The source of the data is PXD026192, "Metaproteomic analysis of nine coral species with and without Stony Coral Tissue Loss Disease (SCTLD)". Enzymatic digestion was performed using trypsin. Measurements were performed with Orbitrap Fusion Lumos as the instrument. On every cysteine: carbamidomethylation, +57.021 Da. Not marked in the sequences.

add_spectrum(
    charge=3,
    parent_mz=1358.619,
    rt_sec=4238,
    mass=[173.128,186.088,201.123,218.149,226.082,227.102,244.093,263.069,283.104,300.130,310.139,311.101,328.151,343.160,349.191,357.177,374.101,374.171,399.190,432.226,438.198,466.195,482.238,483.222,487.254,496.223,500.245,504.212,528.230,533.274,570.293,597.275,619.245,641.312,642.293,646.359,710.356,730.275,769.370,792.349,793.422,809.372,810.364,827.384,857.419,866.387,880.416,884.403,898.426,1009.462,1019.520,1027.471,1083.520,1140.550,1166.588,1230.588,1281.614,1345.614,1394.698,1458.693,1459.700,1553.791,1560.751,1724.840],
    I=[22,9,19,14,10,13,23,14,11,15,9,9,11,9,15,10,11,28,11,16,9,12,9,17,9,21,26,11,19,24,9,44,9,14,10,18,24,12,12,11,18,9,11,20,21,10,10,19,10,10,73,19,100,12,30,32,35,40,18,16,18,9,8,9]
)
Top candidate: SLGQNPTEAELQDM[+15.9949]INEVDADGNGTIDFPEFLTM[+15.9949]MAK, 85%; or SLGQNPTEAELQDM[+15.9949]INEVDADGNGTIDFPEFLTMM[+15.9949]AK, 5%
Elemental formula: C172H269N43O65S3; Calculated mass: 4072.8228 Da; Share of listed intensity explained: 84%; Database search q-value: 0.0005; Measured neutral mass: 4072.835 Da
Peaks accounted for for the first candidate: y2 = 218.15; y3 = 349.19; y4 = 496.22; y5 = 597.28; y6 = 710.36; y7 = 857.42; y9 = 1083.52; y10 = 1230.59; y11 = 1345.61; y12 = 1458.69; b2 = 201.12; b5 = 500.25; b8 = 827.38; b9 = 898.43; b10 = 1027.47; b11 = 1140.55; y4-CH4SO = 432.23; y5-CH4SO = 533.27; y6-CH4SO = 646.36; y7-CH4SO = 793.42; y9-CH4SO = 1019.52; y10-CH4SO = 1166.59; y11-CH4SO = 1281.61; y12-CH4SO = 1394.70; b5-H2O = 482.24; b5-NH3 = 483.22; b8-H2O = 809.37; b8-NH3 = 810.36; b9-H2O = 880.42; b10-H2O = 1009.46; a2 = 173.13; int GQ = 186.09; int PE = 227.10; int QD = 244.09; int DM[+15.9949] = 263.07; int GQN = 300.13; int PTE-H2O = 310.14; int PTE = 328.15; int NEV = 343.16; int LQD = 357.18; int FPE = 374.17; int PTEA = 399.19; int PEFL = 487.25; int LQDM[+15.9949] = 504.21; int PTEAE = 528.23; int PTEAEL = 641.31; y12 13C = 1459.70